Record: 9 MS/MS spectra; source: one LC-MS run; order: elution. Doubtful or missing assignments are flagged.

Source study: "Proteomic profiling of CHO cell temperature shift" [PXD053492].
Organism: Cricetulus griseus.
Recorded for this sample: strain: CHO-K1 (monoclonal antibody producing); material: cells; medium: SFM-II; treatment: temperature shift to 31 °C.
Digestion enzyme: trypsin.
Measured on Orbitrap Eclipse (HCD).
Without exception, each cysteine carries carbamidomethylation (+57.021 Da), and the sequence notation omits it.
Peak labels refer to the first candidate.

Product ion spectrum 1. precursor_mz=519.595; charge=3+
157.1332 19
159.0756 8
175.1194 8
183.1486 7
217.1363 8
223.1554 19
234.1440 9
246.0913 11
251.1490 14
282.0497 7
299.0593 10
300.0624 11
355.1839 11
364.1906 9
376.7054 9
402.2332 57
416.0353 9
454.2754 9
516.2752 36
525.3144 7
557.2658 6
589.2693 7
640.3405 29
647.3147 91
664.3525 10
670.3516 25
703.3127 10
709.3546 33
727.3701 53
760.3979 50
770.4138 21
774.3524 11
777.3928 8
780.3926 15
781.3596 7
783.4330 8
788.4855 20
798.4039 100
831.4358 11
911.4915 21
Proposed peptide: no confident match
Precursor neutral mass: 1555.763 Da

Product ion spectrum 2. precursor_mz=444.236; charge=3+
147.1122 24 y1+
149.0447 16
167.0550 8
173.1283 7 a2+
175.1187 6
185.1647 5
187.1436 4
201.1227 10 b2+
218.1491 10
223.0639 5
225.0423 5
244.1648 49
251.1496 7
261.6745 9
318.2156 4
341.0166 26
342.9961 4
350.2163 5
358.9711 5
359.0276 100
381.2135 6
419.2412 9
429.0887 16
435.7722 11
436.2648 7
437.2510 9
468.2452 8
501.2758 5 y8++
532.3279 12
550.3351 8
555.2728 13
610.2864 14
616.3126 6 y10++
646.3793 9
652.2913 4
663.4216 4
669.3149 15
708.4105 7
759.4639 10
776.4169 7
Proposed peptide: VTEHNETILFK - tentative
Precursor neutral mass: 1329.686 Da
Likely co-fragmented peptide: VIHSILNSSYAK, 3+, precursor 444.58. Ions: 218.15 is y2+ | 350.22 is b3+ | 381.21 is y3+ | 437.25 is b4+ | 468.25 is y4+ | 550.34 is b5+ | 663.42 is b6+

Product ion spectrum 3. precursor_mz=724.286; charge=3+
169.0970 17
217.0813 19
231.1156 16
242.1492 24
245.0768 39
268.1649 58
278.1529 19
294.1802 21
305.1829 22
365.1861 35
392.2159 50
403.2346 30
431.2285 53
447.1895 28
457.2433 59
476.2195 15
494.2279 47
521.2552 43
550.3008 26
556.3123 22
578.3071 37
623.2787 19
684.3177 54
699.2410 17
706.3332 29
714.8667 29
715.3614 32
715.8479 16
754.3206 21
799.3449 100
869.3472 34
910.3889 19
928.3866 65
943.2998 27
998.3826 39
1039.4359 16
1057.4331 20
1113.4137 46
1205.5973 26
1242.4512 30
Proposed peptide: no confident match
Precursor neutral mass: 2169.836 Da
Part of the spectrum fits: GLGEHEMDEDEEDYESSAK, 3+, precursor 723.95. Ions: 305.18 is y3+ | 392.22 is y4+ | 521.26 is y5+ | 623.28 is b6+ | 684.32 is y6+ | 754.32 is b7+ | 799.34 is y7+ | 869.35 is b8+ | 928.39 is y8+ | 998.38 is b9+ | 1057.43 is y9+ | 1113.41 is b10+ | 1242.45 is b11+

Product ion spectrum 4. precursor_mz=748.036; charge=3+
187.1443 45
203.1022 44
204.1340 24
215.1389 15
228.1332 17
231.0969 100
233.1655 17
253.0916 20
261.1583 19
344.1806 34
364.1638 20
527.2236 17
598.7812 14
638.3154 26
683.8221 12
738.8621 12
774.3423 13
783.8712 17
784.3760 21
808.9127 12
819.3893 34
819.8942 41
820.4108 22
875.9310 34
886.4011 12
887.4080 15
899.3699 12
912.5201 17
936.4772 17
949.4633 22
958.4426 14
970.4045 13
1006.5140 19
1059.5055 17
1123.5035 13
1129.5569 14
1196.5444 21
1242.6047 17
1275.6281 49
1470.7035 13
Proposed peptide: no reliable match
Precursor neutral mass: 2241.086 Da

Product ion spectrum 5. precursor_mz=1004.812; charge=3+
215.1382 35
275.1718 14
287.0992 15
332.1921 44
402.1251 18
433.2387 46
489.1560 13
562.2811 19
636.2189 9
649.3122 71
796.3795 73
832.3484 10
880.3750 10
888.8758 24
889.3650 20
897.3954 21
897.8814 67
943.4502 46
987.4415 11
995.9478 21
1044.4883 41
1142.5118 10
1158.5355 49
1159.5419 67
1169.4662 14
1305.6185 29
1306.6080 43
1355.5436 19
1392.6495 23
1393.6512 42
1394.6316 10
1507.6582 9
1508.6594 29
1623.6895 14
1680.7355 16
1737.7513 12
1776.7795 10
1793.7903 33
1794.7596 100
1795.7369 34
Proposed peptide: unknown
Precursor neutral mass: 3011.414 Da

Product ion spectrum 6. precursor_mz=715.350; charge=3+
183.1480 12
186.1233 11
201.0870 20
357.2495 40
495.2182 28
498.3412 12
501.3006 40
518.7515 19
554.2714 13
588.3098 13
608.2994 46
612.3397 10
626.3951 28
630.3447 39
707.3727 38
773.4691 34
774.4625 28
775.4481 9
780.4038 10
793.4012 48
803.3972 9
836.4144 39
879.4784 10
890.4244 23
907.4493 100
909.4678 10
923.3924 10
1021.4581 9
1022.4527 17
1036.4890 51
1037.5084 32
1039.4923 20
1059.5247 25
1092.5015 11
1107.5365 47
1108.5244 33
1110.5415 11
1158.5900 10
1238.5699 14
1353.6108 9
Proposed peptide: unassigned
Precursor neutral mass: 2143.028 Da

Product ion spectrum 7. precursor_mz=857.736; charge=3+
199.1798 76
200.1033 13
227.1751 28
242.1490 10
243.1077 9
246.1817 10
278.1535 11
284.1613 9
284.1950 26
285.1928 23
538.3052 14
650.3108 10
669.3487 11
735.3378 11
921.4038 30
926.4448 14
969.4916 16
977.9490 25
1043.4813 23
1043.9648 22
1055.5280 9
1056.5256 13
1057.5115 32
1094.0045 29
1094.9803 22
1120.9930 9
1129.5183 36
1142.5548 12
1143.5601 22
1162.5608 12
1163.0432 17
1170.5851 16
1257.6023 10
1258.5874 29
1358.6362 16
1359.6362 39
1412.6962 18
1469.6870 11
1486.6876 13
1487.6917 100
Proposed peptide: no confident match
Precursor neutral mass: 2570.186 Da

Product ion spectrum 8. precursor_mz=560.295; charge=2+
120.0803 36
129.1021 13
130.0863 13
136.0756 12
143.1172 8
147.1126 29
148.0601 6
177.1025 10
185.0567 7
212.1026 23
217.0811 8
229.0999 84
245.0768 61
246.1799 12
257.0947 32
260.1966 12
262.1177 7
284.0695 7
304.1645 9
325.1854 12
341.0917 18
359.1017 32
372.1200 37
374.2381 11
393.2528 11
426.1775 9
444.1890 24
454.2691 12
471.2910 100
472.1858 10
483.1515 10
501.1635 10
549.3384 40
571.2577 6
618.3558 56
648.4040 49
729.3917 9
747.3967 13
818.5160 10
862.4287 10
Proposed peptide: not identified
Precursor neutral mass: 1118.575 Da

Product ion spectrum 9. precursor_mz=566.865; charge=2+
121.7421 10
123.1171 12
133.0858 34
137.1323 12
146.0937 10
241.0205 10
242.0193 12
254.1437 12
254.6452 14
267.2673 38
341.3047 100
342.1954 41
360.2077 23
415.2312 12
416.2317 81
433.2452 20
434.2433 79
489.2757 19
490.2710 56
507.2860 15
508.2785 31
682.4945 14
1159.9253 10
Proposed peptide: unassigned
Precursor neutral mass: 1131.715 Da